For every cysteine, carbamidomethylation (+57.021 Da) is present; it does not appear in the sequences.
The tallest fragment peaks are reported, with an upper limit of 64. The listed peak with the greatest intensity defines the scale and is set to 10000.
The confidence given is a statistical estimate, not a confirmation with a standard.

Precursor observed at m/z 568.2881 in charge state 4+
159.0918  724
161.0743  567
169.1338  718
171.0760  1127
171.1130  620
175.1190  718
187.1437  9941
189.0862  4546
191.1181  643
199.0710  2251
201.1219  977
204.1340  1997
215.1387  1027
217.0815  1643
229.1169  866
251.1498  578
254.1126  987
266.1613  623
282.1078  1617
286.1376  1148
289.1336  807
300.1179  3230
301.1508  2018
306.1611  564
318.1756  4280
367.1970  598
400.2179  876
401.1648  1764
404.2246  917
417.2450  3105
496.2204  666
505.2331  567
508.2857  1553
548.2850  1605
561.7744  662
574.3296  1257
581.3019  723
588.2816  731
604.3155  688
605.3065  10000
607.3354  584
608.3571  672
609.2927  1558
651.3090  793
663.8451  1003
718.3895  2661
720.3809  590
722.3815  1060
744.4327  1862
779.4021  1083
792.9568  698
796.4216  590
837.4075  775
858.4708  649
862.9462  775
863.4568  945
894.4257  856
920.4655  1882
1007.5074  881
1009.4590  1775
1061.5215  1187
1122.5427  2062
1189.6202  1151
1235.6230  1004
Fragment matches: 171.1130: internal-GL, 187.1437: internal-TI-28, 189.0862: a2, 199.0710: b2-18, 201.1219: internal-ID-28, 204.1340: y2, 215.1387: internal-TI, 217.0815: b2, 229.1169: internal-ID, 251.1498: internal-IH, 266.1613: internal-HK, 286.1376: internal-IDG, 300.1179: b3-18, 301.1508: y3-17, 318.1756: y3, 400.2179: y4-17, 401.1648: internal-DGLD, 417.2450: y4, 548.2850: y5, 588.2816: y6-17, 605.3065: y6, 663.8451: y12^2+, 718.3895: y7, 720.3809: y13^2+, 862.9462: y16^2+, 920.4655: y17^2+, 1061.5215: y10, 1189.6202: y11
Suggested sequence: DTTIDGLDIHKDDILGMVNGK
Match probability: 0.99
Modifications: none
Theoretical neutral mass: 2269.1260 Da
Taxon: Streptococcus mutans
Measured neutral mass: 2269.123 Da
Order taken from the database: D1-T2, T3-I4, G6-D8, D12-I14, G20-K21

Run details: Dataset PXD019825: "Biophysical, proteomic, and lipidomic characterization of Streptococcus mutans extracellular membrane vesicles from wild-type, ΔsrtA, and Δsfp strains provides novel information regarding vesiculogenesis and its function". This one is from Streptococcus mutans serotype C. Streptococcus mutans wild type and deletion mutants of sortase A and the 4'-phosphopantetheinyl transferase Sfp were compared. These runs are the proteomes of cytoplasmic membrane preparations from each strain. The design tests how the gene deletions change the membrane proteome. Experimental condition: material: cytoplasmic membrane; medium: Terleckyj defined medium; genotype: srtA deletion. Proteolysis: trypsin. Tandem mass spectra were obtained on Q Exactive HF.